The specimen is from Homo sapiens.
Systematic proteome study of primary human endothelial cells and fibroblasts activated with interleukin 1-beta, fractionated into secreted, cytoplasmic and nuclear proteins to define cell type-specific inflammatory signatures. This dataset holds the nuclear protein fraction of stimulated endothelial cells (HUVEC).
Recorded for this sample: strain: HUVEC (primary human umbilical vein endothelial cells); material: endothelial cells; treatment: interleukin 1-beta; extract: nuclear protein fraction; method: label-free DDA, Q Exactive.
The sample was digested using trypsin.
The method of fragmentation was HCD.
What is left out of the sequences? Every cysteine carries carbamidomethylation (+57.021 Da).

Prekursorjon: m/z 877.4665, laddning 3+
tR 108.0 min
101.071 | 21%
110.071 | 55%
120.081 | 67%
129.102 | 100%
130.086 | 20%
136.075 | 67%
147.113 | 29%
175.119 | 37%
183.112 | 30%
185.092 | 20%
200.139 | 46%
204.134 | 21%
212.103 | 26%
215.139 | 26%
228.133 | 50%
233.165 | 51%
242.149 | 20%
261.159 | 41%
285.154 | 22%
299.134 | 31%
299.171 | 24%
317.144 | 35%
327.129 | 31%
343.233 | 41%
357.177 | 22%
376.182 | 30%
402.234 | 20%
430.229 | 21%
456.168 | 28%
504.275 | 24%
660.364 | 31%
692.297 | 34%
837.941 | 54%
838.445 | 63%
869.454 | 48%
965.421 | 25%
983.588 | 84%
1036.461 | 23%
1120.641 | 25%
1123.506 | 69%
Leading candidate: TTNIELQGVPNDEVHPLLGVKGDGK - very likely, 90%
PTMs: none
Mass error: +2.5 ppm
Intensity explained: 56%
Protein's organism: Homo sapiens
Marked peaks: 101.071 is Imm-Q | 110.071 is Imm-H | 129.102 is y1-18 | 130.086 is y1-17 | 147.113 is y1 | 185.092 is b2-18 | 204.134 is y2 | 285.154 is int QGV | 299.134 is b3-18 | 299.171 is int LQG | 317.144 is b3 | 327.129 is int PND | 357.177 is int NIE | 376.182 is y4 | 402.234 is a4 | 430.229 is b4 | 456.168 is int PNDE | 504.275 is y5 | 660.364 is y7 | 692.297 is int PNDEVH | 837.941 is y16^2+ | 838.445 is y16^2+ iso1 | 983.588 is y10 | 1120.641 is y11